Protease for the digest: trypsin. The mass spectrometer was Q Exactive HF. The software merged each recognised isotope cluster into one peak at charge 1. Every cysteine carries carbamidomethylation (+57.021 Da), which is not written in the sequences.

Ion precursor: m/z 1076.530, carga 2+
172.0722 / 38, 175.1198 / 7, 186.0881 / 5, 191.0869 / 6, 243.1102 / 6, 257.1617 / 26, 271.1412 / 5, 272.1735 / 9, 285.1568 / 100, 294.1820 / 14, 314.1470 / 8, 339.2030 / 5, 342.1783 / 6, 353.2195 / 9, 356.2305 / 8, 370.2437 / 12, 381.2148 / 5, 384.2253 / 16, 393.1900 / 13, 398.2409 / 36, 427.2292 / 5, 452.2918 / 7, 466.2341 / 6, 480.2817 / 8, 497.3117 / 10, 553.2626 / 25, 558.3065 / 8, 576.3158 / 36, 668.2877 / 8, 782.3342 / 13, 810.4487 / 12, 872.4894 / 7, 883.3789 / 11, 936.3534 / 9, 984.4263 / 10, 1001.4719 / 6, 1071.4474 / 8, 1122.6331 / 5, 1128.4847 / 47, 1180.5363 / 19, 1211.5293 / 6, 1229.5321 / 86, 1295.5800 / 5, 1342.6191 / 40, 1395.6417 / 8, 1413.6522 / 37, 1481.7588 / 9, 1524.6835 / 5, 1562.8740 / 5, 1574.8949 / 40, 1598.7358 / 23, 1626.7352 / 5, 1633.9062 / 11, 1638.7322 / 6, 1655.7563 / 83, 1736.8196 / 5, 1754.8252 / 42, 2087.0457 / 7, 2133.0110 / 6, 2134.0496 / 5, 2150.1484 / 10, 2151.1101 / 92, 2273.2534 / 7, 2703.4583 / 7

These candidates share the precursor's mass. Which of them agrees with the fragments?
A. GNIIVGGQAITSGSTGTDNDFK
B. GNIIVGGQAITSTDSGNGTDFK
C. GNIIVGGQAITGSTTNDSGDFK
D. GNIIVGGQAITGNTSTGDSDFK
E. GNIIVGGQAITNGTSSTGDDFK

Answer: C

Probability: 99%
Fragment ions: {"294.1820": "y2+", "466.2341": "y4+", "553.2626": "y5+", "668.2877": "y6+", "782.3342": "y7+", "883.3789": "y8+", "984.4263": "y9+", "1128.4847": "y11+", "1229.5321": "y12+", "1342.6191": "y13+", "1413.6522": "y14+", "1598.7358": "y16+", "1655.7563": "y17+", "1754.8252": "y18+", "172.0722": "b2+", "285.1568": "b3+", "398.2409": "b4+", "497.3117": "b5+", "810.4487": "b9+", "1211.5293": "y12-H2O+", "1395.6417": "y14-H2O+", "1524.6835": "y15-NH3+", "1638.7322": "y17-NH3+", "1736.8196": "y18-H2O+", "381.2148": "b4-NH3+", "480.2817": "b5-NH3+", "257.1617": "a3+", "370.2437": "a4+", "186.0881": "int. GQ", "243.1102": "int. GGQ", "314.1470": "int. GGQA", "342.1783": "int. VGGQ"}